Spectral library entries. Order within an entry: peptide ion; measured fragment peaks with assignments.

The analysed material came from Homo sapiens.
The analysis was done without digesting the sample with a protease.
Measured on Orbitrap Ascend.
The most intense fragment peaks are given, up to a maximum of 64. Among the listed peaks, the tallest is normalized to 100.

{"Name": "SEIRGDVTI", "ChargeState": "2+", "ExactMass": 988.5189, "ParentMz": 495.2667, "peakList": {"120.08": 3, "126.05": 1, "129.10": 7, "132.10": [17, "y1"], "136.08": 2, "169.13": 2, "171.08": 2, "173.13": 4, "181.10": 2, "187.11": 2, "187.14": 7, "189.09": [7, "a2"], "203.10": 4, "205.12": 5, "208.11": 2, "209.09": 2, "215.14": [5, "y2-H2O"], "217.08": [5, "b2"], "231.10": 5, "233.15": [26, "y2"], "330.17": [2, "b3"], "344.18": 1, "347.23": 1, "365.20": 9, "369.72": 3, "376.15": 6, "379.76": 1, "384.22": 2, "401.24": 2, "406.72": 1, "407.21": 2, "411.71": 2, "420.71": [2, "b8-H2O++"], "438.26": 3, "442.24": [4, "int IRGD"], "477.27": 2, "486.27": [8, "b4"], "541.31": 4, "571.28": 1, "586.33": 2, "614.37": 3, "616.37": 3, "618.34": 1, "624.35": 2, "640.31": [2, "b6-H2O"], "642.36": [4, "y6-H2O"], "658.32": [65, "b6"], "660.37": [3, "y6"], "729.39": [3, "a7"], "747.38": 3, "757.38": [76, "b7"], "758.52": 2, "759.37": 2, "763.44": 5, "768.41": 2, "773.45": [11, "y7"], "785.44": 1, "802.44": 1, "814.40": 16, "830.44": [11, "a8"], "840.42": [38, "b8-H2O"], "858.43": [100, "b8"], "970.53": 32, "988.60": 19}}
Certainty: very high, 99%

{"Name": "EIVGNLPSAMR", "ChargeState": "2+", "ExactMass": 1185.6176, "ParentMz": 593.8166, "peakList": {"120.08": 5, "129.07": 2, "129.10": 5, "133.09": 4, "135.03": 3, "136.06": 7, "136.08": 2, "149.05": 2, "152.06": 14, "175.12": [5, "y1"], "184.07": 3, "197.13": 12, "200.14": 2, "215.14": [53, "a2"], "221.08": 17, "225.12": [5, "b2-H2O"], "239.09": 2, "243.13": [16, "b2"], "268.98": 4, "271.14": [14, "int VGN"], "281.05": 11, "285.01": 15, "285.16": [2, "int GNL"], "296.20": 3, "306.16": [2, "y2"], "309.18": 4, "312.05": 2, "324.19": [6, "b3-H2O"], "330.06": 3, "334.18": 2, "355.07": 73, "356.23": 5, "381.21": [3, "b4-H2O"], "384.22": [4, "int IVGN"], "400.99": 4, "415.04": 3, "450.24": 2, "464.23": [6, "y4"], "468.25": 2, "472.75": [2, "y9++"], "495.26": [3, "b5-H2O"], "496.24": [3, "b5-NH3"], "508.79": 2, "528.28": 2, "544.26": [4, "y5-NH3"], "561.28": [100, "y5"], "608.34": [11, "b6-H2O"], "626.35": [3, "b6"], "674.37": [21, "y6"], "733.41": 4, "743.37": 2, "788.41": [18, "y7"], "814.41": 4, "825.42": 3, "828.40": [12, "y8-NH3"], "845.43": [94, "y8"], "853.42": 5, "869.50": 9, "927.48": [3, "y9-NH3"], "942.46": 8, "944.50": [81, "y9"], "1072.60": 6, "1087.58": 4, "1167.64": 3}}
Certainty: very high, 99%

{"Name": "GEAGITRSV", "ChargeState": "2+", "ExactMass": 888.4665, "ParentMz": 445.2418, "peakList": {"124.04": 2, "129.10": 2, "141.07": 5, "149.05": 19, "159.08": [7, "a2"], "167.06": 1, "175.12": 1, "187.07": [5, "b2"], "209.01": 2, "223.06": 2, "225.04": 5, "324.99": 8, "326.97": 1, "341.02": 100, "343.00": 3, "355.07": 1, "359.03": 52, "361.22": [1, "y3"], "429.09": 13, "462.27": [12, "y4"], "546.30": 2, "573.36": 1, "575.35": [3, "y5"], "630.39": 1, "632.37": [16, "y6"], "703.41": [21, "y7"]}}
Certainty: very high, 99%